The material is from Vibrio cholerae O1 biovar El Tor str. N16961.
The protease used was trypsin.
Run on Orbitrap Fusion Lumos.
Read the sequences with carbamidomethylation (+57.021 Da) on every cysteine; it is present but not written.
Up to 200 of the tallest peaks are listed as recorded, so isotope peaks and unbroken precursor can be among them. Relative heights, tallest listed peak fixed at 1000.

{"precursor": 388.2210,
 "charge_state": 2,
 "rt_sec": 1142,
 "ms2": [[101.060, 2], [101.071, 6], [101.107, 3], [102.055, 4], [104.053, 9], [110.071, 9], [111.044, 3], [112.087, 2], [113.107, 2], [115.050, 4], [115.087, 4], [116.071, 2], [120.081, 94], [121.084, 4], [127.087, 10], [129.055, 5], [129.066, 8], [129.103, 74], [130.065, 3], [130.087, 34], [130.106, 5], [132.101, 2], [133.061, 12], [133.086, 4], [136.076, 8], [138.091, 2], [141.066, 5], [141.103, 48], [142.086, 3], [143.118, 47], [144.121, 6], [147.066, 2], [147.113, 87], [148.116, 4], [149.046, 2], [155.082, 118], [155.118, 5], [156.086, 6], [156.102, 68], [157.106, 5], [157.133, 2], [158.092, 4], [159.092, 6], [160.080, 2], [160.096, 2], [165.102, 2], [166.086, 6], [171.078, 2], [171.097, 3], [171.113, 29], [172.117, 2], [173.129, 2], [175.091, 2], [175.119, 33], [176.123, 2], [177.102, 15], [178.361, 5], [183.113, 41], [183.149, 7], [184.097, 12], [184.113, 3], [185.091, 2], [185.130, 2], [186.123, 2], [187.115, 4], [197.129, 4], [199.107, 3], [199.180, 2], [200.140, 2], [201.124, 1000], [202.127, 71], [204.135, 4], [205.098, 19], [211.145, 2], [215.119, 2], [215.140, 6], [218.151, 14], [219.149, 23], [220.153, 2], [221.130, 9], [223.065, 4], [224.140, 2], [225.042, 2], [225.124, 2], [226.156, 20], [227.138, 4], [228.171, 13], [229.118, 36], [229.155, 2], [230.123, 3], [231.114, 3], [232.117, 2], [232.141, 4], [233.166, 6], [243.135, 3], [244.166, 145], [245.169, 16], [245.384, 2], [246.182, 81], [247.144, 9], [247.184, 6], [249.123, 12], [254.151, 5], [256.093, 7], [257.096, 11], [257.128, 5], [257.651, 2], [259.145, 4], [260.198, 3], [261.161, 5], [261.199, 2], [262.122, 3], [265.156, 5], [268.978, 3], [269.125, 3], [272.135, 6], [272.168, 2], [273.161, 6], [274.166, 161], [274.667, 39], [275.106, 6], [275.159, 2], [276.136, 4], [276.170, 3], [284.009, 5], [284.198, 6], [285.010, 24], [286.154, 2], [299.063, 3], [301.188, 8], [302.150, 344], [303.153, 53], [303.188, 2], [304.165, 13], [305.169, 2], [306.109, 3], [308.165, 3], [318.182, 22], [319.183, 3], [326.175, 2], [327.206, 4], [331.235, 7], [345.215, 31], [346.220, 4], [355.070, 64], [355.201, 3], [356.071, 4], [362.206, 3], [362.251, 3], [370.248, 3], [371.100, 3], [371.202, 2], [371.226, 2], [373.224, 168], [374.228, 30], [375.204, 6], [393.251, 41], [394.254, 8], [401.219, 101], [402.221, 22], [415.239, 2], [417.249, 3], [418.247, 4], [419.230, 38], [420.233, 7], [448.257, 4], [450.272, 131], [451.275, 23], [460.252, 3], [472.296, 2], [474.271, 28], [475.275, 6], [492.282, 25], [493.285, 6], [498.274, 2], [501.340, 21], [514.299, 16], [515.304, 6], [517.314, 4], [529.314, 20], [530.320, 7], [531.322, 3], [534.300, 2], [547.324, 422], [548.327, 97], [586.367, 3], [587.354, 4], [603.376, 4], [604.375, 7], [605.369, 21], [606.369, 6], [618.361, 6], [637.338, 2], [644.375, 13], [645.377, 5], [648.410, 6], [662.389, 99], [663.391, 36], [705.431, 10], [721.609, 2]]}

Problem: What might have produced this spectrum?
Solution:
#1 DIPGFVK (0.99)

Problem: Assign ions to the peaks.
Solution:
mz,ion
101.107,imm. K
120.081,imm. F
121.084,imm. F isotope
127.087,int(PG-CO)
129.103,y1-H2O
130.087,y1-NH3
130.106,y1-H2O isotope
147.113,y1
148.116,y1 isotope
155.082,int(PG)
156.086,int(PG) isotope
177.102,int(GF-CO)
183.149,int(IP-CO)
201.124,a2
202.127,a2 isotope
205.098,int(GF)
211.145,int(IP)
219.149,int(FV-CO)
220.153,int(FV-CO) isotope
228.171,y2-H2O
229.118,b2
229.155,y2-NH3
230.123,b2 isotope
246.182,y2
247.144,int(FV)
247.184,y2 isotope
274.166,y5 2+
274.667,y5 2+ isotope
302.150,int(PGF)
303.153,int(PGF) isotope
304.165,int(GFV)
305.169,int(GFV) isotope
326.175,b3
393.251,y3
394.254,y3 isotope
401.219,int(PGFV)
402.221,int(PGFV) isotope
450.272,y4
451.275,y4 isotope
547.324,y5
548.327,y5 isotope
Probable co-eluting peptide: LGIFTPK (2+), giving b2 171.113, y2 244.166, b3 284.198, y3 345.215, y4 492.282, y5 605.369, y6 662.389